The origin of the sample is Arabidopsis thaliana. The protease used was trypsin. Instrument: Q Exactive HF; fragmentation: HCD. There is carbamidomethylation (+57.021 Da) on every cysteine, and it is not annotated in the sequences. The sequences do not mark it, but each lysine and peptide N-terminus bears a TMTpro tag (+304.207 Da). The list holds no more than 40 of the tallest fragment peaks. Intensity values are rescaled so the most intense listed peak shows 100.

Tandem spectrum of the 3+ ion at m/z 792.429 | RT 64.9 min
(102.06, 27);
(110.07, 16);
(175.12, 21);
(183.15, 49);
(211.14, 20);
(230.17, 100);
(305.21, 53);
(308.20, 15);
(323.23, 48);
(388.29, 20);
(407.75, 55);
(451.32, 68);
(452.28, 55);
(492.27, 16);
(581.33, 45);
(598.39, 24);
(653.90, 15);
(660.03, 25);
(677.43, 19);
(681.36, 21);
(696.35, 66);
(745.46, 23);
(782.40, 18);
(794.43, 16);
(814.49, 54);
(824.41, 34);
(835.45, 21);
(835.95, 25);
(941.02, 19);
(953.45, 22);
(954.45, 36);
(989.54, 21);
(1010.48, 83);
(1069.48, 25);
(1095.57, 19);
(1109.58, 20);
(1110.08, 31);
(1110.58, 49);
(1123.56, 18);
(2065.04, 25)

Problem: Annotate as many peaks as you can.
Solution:
451.32	y1 +K
598.39	y2 +F
745.46	y3 +F
653.90	y5^2 +KE
782.40	b5
954.45	b7 +GD
1069.48	b8 +D
102.06	immonium E
305.21	intact tag

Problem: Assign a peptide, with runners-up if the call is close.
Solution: GGSFEGDDKEFFK
Certainty: very strong, 99%
Close rivals: none found

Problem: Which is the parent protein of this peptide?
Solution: Peptidyl-prolyl cis-trans isomerase FKBP19, chloroplastic (FKBP19, Q9LYR5), residues 162 to 174; the same sequence is also encoded elsewhere (other genes: 3).

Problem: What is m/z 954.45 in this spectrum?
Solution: m/z 954.45 = b7; the first 7 residues (GGSFEGD), charge 1+.

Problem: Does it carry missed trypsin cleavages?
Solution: 1 altogether: after K9.

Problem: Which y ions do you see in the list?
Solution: y1, y2, y3 and y5.